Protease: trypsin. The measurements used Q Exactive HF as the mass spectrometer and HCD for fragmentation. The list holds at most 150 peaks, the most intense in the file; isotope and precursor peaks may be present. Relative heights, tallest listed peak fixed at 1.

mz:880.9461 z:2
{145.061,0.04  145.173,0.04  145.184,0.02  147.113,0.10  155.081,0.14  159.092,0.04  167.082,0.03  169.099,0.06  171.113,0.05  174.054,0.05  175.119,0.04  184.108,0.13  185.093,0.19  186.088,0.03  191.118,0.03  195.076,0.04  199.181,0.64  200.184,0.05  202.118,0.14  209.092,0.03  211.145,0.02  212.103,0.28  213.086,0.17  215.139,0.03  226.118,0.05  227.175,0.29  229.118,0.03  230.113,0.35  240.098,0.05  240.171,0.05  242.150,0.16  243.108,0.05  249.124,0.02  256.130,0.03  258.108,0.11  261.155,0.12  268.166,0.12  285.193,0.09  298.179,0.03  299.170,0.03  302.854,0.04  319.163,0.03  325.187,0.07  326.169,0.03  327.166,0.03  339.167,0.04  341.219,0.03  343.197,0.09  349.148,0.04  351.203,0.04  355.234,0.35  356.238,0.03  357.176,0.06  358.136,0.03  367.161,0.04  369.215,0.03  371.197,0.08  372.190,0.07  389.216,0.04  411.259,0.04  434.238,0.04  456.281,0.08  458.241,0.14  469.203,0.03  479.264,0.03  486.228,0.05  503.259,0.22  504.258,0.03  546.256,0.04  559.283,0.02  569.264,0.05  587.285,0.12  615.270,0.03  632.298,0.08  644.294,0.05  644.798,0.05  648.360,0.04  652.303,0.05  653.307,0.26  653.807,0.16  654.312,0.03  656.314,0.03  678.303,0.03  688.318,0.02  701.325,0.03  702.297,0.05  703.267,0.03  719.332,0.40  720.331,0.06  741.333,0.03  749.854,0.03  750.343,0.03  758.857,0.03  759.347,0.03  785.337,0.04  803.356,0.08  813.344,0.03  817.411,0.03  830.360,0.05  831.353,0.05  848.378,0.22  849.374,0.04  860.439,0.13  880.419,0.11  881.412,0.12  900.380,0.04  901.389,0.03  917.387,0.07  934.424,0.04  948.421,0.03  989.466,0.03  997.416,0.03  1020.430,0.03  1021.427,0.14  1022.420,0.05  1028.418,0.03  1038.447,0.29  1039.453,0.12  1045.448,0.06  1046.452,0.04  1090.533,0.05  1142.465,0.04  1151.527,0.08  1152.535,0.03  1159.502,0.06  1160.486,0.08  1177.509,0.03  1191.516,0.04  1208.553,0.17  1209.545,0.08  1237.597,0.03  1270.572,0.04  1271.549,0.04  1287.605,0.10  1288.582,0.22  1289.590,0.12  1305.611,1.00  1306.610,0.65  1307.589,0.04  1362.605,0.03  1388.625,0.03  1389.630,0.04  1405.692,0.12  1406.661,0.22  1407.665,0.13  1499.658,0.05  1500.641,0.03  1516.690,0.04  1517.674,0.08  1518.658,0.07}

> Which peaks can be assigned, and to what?
m/z 147.113: y1
m/z 261.155: y2
m/z 389.216: y3
m/z 503.259: y4
m/z 632.298: y5
m/z 719.332: y6
m/z 848.378: y7
m/z 1038.447: y8
m/z 1151.527: y9
m/z 1208.553: y10
m/z 1305.611: y11
m/z 653.307: y11 2+
m/z 1406.661: y12
m/z 227.175: b2
m/z 355.234: b3
m/z 456.281: b4
m/z 372.190: y3-NH3
m/z 486.228: y4-NH3
m/z 615.270: y5-NH3
m/z 701.325: y6-H2O
m/z 830.360: y7-H2O
m/z 831.353: y7-NH3
m/z 1020.430: y8-H2O
m/z 1021.427: y8-NH3
m/z 1287.605: y11-H2O
m/z 1288.582: y11-NH3
m/z 1389.630: y12-NH3
m/z 1516.690: y13-H2O
m/z 1517.674: y13-NH3
m/z 758.857: y13-H2O 2+
m/z 759.347: y13-NH3 2+
m/z 199.181: a2
m/z 155.081: internal-PG
m/z 171.113: internal-GL
m/z 202.118: internal-QT-CO
m/z 212.103: internal-QT-H2O
m/z 230.113: internal-QT
m/z 242.150: internal-IQ
m/z 243.108: internal-NQ
m/z 256.130: internal-TPG
m/z 268.166: internal-PGL
m/z 325.187: internal-IQT-H2O
m/z 327.166: internal-QTP
m/z 343.197: internal-IQT
m/z 369.215: internal-TPGL
m/z 458.241: internal-PGLW[Trp->Kynurenin]
m/z 587.285: internal-PGLW[Trp->Kynurenin]E
m/z 159.092: immonium W
m/z 200.184: a2 isotope
m/z 356.238: b3 isotope
m/z 504.258: y4 isotope
m/z 653.807: y11 2+ isotope
m/z 654.312: y11 2+ 2nd isotope
m/z 720.331: y6 isotope
m/z 849.374: y7 isotope
m/z 1039.453: y8 isotope
m/z 1152.535: y9 isotope
m/z 1289.590: y11-NH3 isotope
m/z 1306.610: y11 isotope
m/z 1407.665: y12 isotope

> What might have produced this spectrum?
IIQTPGLW[Trp->Kynurenin]ESENQNK, probability 0.90

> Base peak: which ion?
mz=1305.611; ion=y11; description=the last 11 residues (PGLWESENQNK), charge 1+

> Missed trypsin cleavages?
No.

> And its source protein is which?
Ras-related protein Rab-18 (RAB18, Q9NP72), residues 169 to 183.

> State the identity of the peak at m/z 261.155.
m/z 261.155: y2, the last 2 residues (NK), charge 1+.